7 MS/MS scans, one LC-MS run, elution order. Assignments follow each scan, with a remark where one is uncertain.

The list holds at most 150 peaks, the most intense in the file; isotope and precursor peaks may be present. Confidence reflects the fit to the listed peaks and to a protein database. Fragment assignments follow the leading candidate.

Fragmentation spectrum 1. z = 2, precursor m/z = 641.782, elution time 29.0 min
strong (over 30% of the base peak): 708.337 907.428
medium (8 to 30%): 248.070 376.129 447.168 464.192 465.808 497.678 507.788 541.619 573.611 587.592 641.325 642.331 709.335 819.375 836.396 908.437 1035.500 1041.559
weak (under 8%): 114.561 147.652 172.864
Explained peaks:
708.337,y6
907.428,y8
709.335,y6 13C
248.070,b2
836.396,y7
376.129,b3
1035.500,y9
447.168,b4
908.437,y8 13C
819.375,y7-NH3
Assignment: SC[Carbamidomethyl]QAQPTTM[Dioxidation]AR
Reliability: long shot
Could also be: none close
Neutral mass: 1281.549 Da

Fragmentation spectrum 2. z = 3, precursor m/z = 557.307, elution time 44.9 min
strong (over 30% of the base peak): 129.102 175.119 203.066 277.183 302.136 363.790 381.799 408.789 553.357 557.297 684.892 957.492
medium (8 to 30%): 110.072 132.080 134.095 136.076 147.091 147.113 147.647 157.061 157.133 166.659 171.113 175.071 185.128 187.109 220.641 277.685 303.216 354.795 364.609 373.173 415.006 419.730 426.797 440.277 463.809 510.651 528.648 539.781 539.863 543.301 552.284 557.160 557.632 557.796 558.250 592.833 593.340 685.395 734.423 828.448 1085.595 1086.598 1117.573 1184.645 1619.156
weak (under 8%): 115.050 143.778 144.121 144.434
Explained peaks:
553.357,y4
277.183,y4^2
175.119,y1
684.892,y11^2
302.136,b3
957.492,y7
203.066,b2
440.277,y3
685.395,y11^2 13C
543.301,y8^2
828.448,y6
303.216,y2
593.340,y9^2 13C
373.173,b4
277.685,y4^2 13C
1086.598,y8 13C
185.128,int(AI)
1184.645,y9
175.071,a2
592.833,y9^2
1085.595,y8
734.423,y12^2
1117.573,b10
220.641,y3^2
157.133,int(AI-CO)
171.113,int(VA)
110.072,imm H
Assignment: SDVAIVKEGW[Dioxidation]LHKR
Reliability: very likely
Could also be: none close
Elemental formula: C74H120N22O22
Protein match: RAC-alpha serine/threonine-protein kinase (AKT1, P31749)
Species: Homo sapiens
Neutral mass: 1668.899 Da
Residues whose order the peaks leave open: S1-D2, G9-W10

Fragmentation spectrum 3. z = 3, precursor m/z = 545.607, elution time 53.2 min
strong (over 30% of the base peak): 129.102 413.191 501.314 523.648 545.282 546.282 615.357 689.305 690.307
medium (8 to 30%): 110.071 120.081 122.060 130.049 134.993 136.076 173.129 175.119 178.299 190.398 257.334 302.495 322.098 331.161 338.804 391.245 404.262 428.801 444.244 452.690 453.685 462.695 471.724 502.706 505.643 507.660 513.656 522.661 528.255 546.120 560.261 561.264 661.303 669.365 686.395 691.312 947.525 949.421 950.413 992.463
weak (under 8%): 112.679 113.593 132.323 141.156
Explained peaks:
689.305,b6
690.307,b6 13C
501.314,y4
615.357,y5
413.191,b4
560.261,b5
175.119,y1
949.421,b8
136.076,imm Y
686.395,y6
691.312,b6 13C2
661.303,a6
120.081,imm F
561.264,b5 13C
669.365,y6-NH3
404.262,y3
Assignment: [Formyl]-GGNRFEPYANPTKR
Reliability: likely
Could also be: none close
Neutral mass: 1633.799 Da

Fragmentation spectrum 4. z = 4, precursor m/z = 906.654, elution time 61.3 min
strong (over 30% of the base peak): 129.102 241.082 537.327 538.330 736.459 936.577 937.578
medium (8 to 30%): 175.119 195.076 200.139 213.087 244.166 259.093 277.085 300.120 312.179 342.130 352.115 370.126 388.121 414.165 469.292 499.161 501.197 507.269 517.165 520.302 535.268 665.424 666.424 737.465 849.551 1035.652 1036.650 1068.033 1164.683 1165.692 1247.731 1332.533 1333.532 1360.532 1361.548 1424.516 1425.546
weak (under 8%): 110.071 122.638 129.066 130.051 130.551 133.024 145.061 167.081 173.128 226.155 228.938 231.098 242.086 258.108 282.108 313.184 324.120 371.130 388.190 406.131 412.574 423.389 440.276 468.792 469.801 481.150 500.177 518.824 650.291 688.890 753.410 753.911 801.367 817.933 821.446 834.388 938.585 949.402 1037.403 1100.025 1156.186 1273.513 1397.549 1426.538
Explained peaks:
537.327,y4
241.082,b2-NH3
936.577,y8
538.330,y4 13C
937.578,y8 13C
736.459,y6
259.093,int(EE)
665.424,y5
175.119,y1
370.126,b3-NH3
388.121,int(EEM[Oxidation]-H2O)
1035.652,y9
737.465,y6 13C
312.179,y2
1164.683,y10
1036.650,y9 13C
300.120,int(PSD)
666.424,y5 13C
849.551,y7
520.302,y4-NH3
1165.692,y10 13C
200.139,int(AK)
277.085,int(EM[Oxidation])
1247.731,y11-CH4SO
469.292,y8^2 13C
468.792,y8^2
242.086,b2-NH3 13C
226.155,int(KP)
406.131,int(EEM[Oxidation])
258.108,b2
938.585,y8 13C2
231.098,int(EE-CO)
371.130,b3-NH3 13C
440.276,y3
1100.025,y20^2
282.108,int(PSD-H2O)
145.061,int(SG)
313.184,y2 13C
129.066,int(GA)
110.071,imm H
Assignment: QEEEEMDFRSGSPSDN[Deamidated]SGAEEM[Oxidation]EVSLAKPKHR
Reliability: likely
Could also be: Q[Deamidated]EEEEMDFRSGSPSDNSGAEEM[Oxidation]EVSLAKPKHR - long shot
Protein match: RAC-alpha serine/threonine-protein kinase (AKT1, P31749)
Species: Homo sapiens
Neutral mass: 3622.587 Da

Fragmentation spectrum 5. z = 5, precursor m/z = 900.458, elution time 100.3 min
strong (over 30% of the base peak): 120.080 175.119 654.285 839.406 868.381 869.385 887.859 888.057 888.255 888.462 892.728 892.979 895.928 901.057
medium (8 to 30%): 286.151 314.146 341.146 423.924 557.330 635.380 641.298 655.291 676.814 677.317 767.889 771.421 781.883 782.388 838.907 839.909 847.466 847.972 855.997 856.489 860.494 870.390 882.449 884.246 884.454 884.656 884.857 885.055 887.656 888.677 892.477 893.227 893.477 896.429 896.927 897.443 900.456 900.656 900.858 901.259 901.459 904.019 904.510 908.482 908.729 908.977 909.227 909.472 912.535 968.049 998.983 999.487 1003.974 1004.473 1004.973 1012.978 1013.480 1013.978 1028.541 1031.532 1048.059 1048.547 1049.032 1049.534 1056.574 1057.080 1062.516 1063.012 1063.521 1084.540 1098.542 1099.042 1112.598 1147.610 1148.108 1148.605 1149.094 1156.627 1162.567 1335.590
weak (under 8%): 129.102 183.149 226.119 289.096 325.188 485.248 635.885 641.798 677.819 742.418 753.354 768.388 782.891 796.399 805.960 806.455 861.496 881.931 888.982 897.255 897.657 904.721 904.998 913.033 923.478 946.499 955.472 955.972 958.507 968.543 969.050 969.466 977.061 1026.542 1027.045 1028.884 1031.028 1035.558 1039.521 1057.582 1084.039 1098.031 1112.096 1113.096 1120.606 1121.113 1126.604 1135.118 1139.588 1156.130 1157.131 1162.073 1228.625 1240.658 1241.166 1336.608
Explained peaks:
868.381,b7
888.255,parent-CH4SO^5 13C3
888.057,parent-CH4SO^5 13C2
887.859,parent-CH4SO^5 13C
869.385,b7 13C
654.285,b5
175.119,y1
895.928,b15^2
901.057,parent^5 13C3
839.406,b14^2 13C
120.080,imm F
896.429,b15^2 13C
676.814,b11^2
838.907,b14^2
900.858,parent^5 13C2
314.146,b2
887.656,parent-CH4SO^5
1013.480,b17^2 13C
900.656,parent^5 13C
677.317,b11^2 13C
781.883,b13^2
1004.473,b17-NH3^2
1012.978,b17^2
860.494,y7
896.927,b15^2 13C2
782.388,b13^2 13C
655.291,b5 13C
1003.974,b17-H2O^2
635.380,y10^2
900.456,parent^5
1004.973,b17-NH3^2 13C
1013.978,b17^2 13C2
641.298,b10^2
839.909,b14^2 13C2
870.390,b7 13C2
423.924,y10^3
1063.012,b18^2 13C
341.146,int(PQD)
286.151,a2
1162.567,b20^2 13C
1335.590,b11-NH3
557.330,y9^2
1063.521,b18^2 13C2
1062.516,b18^2
635.885,y10^2 13C
1162.073,b20^2
782.891,b13^2 13C2
861.496,y7 13C
805.960,y13-NH3^2
806.455,y13-NH3^2 13C
1098.031,b19^2
969.466,b16^2
677.819,b11^2 13C2
325.188,int(PLN)
485.248,int(QREA)
753.354,b6
641.798,b10^2 13C
Assignment: [Formyl]-ERPQDVDQREAPLNNFSVAQC[Carbamidomethyl]QLM[Oxidation]KTERPRPNTFIIR
Reliability: likely
Could also be: none close
Neutral mass: 4497.254 Da

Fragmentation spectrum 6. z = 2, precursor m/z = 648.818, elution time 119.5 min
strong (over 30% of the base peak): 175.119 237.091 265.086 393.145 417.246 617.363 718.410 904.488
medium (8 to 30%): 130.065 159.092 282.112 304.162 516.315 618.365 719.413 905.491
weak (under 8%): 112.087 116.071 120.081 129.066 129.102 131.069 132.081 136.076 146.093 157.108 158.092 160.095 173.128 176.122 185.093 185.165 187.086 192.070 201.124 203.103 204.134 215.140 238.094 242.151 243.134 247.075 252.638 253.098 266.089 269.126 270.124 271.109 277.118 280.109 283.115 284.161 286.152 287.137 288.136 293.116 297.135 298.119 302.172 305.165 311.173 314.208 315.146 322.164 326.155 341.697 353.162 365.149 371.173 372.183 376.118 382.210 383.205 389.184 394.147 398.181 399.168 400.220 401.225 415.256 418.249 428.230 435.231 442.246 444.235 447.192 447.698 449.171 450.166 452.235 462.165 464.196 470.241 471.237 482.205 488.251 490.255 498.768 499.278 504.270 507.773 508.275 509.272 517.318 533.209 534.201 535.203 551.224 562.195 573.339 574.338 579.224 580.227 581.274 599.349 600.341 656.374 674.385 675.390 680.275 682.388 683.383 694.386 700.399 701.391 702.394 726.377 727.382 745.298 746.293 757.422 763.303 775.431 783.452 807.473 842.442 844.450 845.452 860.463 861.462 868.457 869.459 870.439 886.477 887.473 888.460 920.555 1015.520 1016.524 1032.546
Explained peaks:
237.091,a2
718.410,y6
904.488,y7
417.246,y3
617.363,y5
265.086,b2
393.145,b3
175.119,y1
905.491,y7 13C
516.315,y4
304.162,y2
719.413,y6 13C
159.092,imm W
618.365,y5 13C
418.249,y3 13C
238.094,a2 13C
579.224,b4
287.137,y2-NH3
400.220,y3-NH3
886.477,y7-H2O
394.147,b3 13C
507.773,y8-H2O^2
284.161,int(TTV-H2O)
1015.520,y8-NH3
887.473,y7-H2O 13C
371.173,int(WTT-H2O)
517.318,y4 13C
700.399,y6-H2O
270.124,int(WT-H2O)
243.134,int(IE)
376.118,b3-NH3
288.136,int(WT)
266.089,b2 13C
701.391,y6-NH3
508.275,y8-H2O^2 13C
428.230,int(LQW)
302.172,int(TTV)
305.165,y2 13C
242.151,int(LQ)
158.092,y1-NH3
1016.524,y8-NH3 13C
201.124,int(TV)
185.093,int(TT-H2O)
176.122,y1 13C
599.349,y5-H2O
415.256,int(TTVI)
215.140,int(IE-CO)
580.227,b4 13C
286.152,y2-H2O
600.341,y5-NH3
365.149,a3
247.075,b2-H2O
173.128,int(TV-CO)
1032.546,y8
314.208,int(TVI)
315.146,int(QW)
401.225,y3-NH3 13C
389.184,int(WTT)
157.108,y1-H2O
203.103,int(TT)
112.087,imm R-NH3
763.303,b6-H2O
680.275,b5
562.195,b4-NH3
444.235,y7-NH3^2
702.394,y6-NH3 13C
160.095,imm W 13C
488.251,int(WTTV)
Assignment: C[Trioxidation]LQWTTVIER
Reliability: very likely
Could also be: none close
Elemental formula: C55H89N15O19S
Neutral mass: 1295.621 Da
Residues whose order the peaks leave open: C1-L2

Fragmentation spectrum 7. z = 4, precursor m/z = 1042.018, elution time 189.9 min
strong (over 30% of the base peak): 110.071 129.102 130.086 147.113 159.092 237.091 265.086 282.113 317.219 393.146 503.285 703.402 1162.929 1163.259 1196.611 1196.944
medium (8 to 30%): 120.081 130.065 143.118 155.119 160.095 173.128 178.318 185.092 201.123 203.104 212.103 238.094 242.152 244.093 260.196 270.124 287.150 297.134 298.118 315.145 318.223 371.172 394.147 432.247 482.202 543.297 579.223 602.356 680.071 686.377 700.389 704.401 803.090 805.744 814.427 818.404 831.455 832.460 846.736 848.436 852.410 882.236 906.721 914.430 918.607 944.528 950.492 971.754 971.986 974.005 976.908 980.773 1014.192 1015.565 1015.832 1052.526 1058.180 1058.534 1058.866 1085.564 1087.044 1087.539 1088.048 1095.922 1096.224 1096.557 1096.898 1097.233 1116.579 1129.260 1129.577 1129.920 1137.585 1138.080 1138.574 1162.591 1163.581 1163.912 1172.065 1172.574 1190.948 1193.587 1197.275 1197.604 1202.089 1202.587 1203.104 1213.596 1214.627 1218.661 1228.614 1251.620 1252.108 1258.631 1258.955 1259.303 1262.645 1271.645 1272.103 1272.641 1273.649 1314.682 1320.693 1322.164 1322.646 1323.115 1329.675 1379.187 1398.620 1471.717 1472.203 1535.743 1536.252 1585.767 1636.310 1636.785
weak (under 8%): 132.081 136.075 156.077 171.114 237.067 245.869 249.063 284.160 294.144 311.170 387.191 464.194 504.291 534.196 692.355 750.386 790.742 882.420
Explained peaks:
317.219,y3
237.091,a2
393.146,b3
147.113,y1
159.092,imm W
503.285,y5
265.086,b2
110.071,imm H
1163.259,y30^3 13C2
703.402,y7
129.102,y1-H2O
1162.929,y30^3 13C
130.086,y1-NH3
432.247,y4
831.455,y8
1202.089,y21^2
602.356,y6
1202.587,y21^2 13C
287.150,int(QW-CO)
579.223,b4
1162.591,y30^3
814.427,y8-NH3
1087.044,y19^2
1138.080,y20^2 13C
1137.585,y20^2
242.152,int(LQ)
1087.539,y19^2 13C
944.528,y9
1138.574,y20^2 13C2
318.223,y3 13C
704.401,y7 13C
201.123,int(TV)
974.005,y17^2
173.128,int(TV-CO)
1251.620,y22^2
185.092,int(TT-H2O)
244.093,int(ADG)
1088.048,y19^2 13C2
260.196,y2
120.081,imm F
832.460,y8 13C
1193.587,y21-NH3^2
315.145,int(QW)
143.118,int(VA-CO)
1058.180,y27^3
238.094,a2 13C
203.104,int(TT)
1015.565,y10
160.095,imm W 13C
394.147,b3 13C
686.377,y7-NH3
504.291,y5 13C
171.114,int(VA)
387.191,int(TVAD)
Assignment: C[Trioxidation]LQWTTVIERTFHVETPEEREEWTTAIQTVADGLK
Reliability: very likely
Could also be: none close
Elemental formula: C182H282N48O62S
Protein match: RAC-alpha serine/threonine-protein kinase (AKT1, P31749)
Species: Homo sapiens
Neutral mass: 4164.043 Da
Residues whose order the peaks leave open: C1-L2, T6-I8, E9-H13, P17-E18, E19-T25

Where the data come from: The sample was sourced from Homo sapiens. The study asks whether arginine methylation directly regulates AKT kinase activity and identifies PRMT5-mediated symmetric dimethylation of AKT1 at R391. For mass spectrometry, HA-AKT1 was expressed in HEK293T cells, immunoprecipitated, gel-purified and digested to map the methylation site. Sample details: strain: HEK293T; material: cells; genotype: HA-AKT1 overexpression; time: 48 h post transfection; extract: HA immunoprecipitation, AKT1 gel band. The proteins had been digested by trypsin. Spectra were recorded on Orbitrap Fusion Lumos using HCD fragmentation.